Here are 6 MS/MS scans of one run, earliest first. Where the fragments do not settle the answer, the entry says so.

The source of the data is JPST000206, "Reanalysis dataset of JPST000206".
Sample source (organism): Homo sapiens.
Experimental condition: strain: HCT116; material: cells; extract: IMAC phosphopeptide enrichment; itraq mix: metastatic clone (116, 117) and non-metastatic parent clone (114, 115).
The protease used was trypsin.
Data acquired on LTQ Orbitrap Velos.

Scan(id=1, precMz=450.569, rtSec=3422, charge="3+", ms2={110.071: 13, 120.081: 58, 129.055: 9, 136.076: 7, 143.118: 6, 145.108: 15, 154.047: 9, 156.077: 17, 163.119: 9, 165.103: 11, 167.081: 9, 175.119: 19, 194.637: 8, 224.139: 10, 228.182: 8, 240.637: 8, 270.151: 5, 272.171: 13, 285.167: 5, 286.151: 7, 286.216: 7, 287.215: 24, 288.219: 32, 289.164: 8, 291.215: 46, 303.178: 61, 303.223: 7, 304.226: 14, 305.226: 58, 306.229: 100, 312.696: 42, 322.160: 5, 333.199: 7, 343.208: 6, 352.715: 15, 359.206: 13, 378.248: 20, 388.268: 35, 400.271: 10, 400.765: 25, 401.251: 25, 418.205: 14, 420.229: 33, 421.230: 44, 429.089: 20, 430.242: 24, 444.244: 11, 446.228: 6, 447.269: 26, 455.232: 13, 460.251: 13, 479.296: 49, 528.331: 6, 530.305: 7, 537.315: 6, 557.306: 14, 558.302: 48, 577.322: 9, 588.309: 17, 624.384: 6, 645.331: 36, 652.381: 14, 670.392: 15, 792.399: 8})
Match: (itraq4)-VDAQFGGIDQR
Probability correct: 0.95
Lower-ranked matches: nothing close
PTMs: an iTRAQ 4-plex tag on the N-terminus
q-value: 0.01
Residues whose order the peaks leave open: V1-D2, G7-I8
Identified fragments:
120.081 → imm F
145.108 → tag ion
175.119 → y1
285.167 → y2-H2O
286.151 → y2-NH3
303.178 → y2
359.206 → b2
418.205 → y3
430.242 → b3
530.305 → a4
558.302 → b4
588.309 → y5
645.331 → y6
792.399 → y7

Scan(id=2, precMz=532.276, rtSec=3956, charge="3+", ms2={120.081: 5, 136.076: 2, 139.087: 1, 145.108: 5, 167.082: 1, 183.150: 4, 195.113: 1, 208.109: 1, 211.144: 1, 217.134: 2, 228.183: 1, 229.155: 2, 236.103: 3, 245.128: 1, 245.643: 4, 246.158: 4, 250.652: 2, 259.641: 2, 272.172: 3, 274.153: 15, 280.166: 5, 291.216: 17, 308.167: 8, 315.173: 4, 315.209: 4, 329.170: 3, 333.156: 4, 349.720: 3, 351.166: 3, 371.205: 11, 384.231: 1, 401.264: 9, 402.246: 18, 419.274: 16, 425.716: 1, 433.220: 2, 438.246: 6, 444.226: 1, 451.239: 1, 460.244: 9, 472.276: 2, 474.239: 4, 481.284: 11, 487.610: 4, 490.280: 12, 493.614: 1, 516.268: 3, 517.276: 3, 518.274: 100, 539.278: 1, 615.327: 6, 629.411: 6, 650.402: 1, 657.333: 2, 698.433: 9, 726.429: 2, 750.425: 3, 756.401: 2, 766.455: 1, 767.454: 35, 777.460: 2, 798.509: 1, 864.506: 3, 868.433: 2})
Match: no reliable match

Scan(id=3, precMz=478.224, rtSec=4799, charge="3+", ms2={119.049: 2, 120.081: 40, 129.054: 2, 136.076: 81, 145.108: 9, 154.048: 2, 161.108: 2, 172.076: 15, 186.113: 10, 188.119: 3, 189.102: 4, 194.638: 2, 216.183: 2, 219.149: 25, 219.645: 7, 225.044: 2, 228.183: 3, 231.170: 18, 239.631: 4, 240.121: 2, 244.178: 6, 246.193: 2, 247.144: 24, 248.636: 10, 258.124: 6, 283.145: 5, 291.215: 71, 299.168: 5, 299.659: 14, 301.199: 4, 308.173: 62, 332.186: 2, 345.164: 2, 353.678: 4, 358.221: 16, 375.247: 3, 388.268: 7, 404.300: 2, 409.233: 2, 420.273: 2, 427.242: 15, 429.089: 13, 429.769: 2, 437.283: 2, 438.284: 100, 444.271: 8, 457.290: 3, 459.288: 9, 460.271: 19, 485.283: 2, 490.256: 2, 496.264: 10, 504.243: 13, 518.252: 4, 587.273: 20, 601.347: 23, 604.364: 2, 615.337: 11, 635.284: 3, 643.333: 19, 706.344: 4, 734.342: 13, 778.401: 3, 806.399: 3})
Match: unassigned

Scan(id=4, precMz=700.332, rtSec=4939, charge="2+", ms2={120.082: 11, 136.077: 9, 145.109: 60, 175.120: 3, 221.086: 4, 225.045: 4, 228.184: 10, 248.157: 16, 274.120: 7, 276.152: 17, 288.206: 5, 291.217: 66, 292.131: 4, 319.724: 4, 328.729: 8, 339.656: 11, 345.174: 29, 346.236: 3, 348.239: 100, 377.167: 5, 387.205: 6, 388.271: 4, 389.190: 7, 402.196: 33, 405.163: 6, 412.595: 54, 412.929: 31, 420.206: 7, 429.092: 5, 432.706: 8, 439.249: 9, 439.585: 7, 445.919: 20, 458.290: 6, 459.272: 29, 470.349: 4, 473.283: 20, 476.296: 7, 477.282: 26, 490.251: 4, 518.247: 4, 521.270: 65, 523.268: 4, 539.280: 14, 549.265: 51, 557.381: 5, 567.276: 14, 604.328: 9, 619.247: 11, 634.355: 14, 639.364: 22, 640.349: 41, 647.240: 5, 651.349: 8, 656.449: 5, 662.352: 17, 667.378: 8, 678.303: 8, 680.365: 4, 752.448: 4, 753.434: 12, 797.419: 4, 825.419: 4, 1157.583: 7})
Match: no peptide assigned

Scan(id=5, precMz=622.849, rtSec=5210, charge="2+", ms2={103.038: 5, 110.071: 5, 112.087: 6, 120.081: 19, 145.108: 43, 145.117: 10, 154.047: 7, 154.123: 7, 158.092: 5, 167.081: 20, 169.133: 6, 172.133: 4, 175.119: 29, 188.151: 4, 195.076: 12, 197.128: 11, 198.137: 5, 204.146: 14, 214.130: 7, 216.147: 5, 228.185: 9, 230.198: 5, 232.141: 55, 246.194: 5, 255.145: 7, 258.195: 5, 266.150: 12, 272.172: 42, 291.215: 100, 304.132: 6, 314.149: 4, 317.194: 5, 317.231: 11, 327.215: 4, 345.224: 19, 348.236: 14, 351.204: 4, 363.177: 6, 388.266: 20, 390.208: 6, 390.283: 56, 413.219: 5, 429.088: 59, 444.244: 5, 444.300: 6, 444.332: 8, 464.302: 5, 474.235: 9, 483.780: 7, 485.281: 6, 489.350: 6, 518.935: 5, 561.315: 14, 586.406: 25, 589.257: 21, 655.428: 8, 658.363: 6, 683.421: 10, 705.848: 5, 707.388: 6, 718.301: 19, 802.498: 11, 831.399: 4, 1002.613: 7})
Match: (itraq4)-SIFS(ph)PVVK(itraq4)
Probability correct: 0.98
Lower-ranked matches: nothing close
PTMs: an iTRAQ 4-plex tag on the N-terminus, phosphorylation on S4 and an iTRAQ 4-plex tag on K8
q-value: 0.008
Residues whose order the peaks leave open: F3-S4
Identified fragments:
120.081 → imm F
145.108 → tag ion
169.133 → internal-PV-CO
197.128 → internal-PV
204.146 → a1
232.141 → b1
291.215 → y1
317.231 → a2
327.215 → b2-H2O
345.224 → b2
390.283 → y2
464.302 → a3
489.350 → y3
561.315 → b4-H3PO4
586.406 → y4
655.428 → y5-H3PO4
658.363 → b5-H3PO4
802.498 → y6-H3PO4

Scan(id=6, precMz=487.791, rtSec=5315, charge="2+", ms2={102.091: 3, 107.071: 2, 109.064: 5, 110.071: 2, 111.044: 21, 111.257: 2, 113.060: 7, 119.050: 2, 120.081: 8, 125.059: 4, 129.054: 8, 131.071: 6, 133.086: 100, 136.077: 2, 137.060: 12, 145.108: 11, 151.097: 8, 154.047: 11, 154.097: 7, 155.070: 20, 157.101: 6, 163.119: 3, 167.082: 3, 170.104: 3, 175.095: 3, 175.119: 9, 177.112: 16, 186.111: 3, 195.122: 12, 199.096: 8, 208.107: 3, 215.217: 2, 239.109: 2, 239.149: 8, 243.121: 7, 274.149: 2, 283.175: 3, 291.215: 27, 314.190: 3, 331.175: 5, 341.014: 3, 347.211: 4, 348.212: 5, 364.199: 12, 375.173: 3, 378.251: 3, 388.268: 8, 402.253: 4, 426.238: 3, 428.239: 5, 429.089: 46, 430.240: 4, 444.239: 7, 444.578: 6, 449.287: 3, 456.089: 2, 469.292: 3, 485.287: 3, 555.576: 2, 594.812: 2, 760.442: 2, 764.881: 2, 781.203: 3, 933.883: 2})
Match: (ac)-ASLDRVK(itraq4)
Probability correct: 0.50
Lower-ranked matches: (itraq4)-TRAGGRGR (0.20)
More than one sequence is compatible with the scan.
Identified fragments under the best match:
145.108 → tag ion
291.215 → y1